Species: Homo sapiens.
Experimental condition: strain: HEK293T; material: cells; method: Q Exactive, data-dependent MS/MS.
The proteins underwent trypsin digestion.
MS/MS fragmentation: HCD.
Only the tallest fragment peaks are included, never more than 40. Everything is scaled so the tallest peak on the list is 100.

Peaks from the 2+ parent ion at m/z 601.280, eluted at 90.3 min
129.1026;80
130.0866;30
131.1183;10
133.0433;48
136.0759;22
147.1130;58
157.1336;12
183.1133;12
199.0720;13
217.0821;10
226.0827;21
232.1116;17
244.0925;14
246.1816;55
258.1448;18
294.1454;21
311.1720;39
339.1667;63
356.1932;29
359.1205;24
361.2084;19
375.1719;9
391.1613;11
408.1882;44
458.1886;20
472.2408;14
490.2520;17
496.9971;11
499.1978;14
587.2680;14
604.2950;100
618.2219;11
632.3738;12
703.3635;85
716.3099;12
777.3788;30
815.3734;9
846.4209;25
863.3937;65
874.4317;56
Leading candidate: [-17.0265]-QNLC[+57.0215]VNEDVK
Confidence: 0.99
Not ruled out: nothing close
Molecular formula: C49H80N14O19S
Calculated monoisotopic mass: 1200.5445 Da
Bond coverage: 8 of 9
Organism: Homo sapiens
Residues the ladder does not order: Q1-N2
Annotation:
129.1026;80 y1-H2O
130.0866;30 y1-NH3
131.1183;10 n/a
133.0433;48 imm. C(cam)
136.0759;22 n/a
147.1130;58 y1
157.1336;12 n/a
183.1133;12 n/a
199.0720;13 n/a
217.0821;10 n/a
226.0827;21 b2
232.1116;17 n/a
244.0925;14 int NE
246.1816;55 y2
258.1448;18 n/a
294.1454;21 n/a
311.1720;39 a3
339.1667;63 b3
356.1932;29 n/a
359.1205;24 int NED
361.2084;19 y3
375.1719;9 n/a
391.1613;11 n/a
408.1882;44 n/a
458.1886;20 int VNED
472.2408;14 y4-H2O
490.2520;17 y4
496.9971;11 n/a
499.1978;14 b4
587.2680;14 y5-NH3
604.2950;100 y5
618.2219;11 n/a
632.3738;12 n/a
703.3635;85 y6
716.3099;12 n/a
777.3788;30 n/a
815.3734;9 n/a
846.4209;25 n/a
863.3937;65 y7
874.4317;56 n/a